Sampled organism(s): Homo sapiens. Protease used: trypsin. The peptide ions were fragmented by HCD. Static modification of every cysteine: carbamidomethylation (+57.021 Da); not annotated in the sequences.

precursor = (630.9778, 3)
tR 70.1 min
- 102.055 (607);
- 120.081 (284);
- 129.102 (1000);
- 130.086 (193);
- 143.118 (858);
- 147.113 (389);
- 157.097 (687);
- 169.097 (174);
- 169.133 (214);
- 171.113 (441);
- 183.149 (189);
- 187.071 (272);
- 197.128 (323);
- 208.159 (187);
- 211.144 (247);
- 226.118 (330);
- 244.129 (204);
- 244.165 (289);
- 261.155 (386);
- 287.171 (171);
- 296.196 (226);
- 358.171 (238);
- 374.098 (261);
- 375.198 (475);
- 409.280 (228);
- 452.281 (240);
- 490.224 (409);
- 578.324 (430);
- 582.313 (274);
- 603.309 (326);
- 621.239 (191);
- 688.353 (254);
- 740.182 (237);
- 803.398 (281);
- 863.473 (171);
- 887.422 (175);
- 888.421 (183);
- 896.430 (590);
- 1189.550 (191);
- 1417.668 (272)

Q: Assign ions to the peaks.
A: 147.113 -> y(1), 261.155 -> y(2), 375.198 -> y(3), 490.224 -> y(4), 603.309 -> y(5), 688.353 -> y(11)²⁺, 803.398 -> y(13)²⁺, 896.430 -> y(15)²⁺, 157.097 -> b(2), 130.086 -> y(1)-NH3, 244.129 -> y(2)-NH3, 358.171 -> y(3)-NH3, 887.422 -> y(15)-H2O²⁺, 129.102 -> a(2), 187.071 -> GE internal, 102.055 -> imm(E)

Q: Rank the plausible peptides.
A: VGETETRLECLLN[Deamidated]NNK
ID confidence: highly likely, 95%
Alternatives: n/a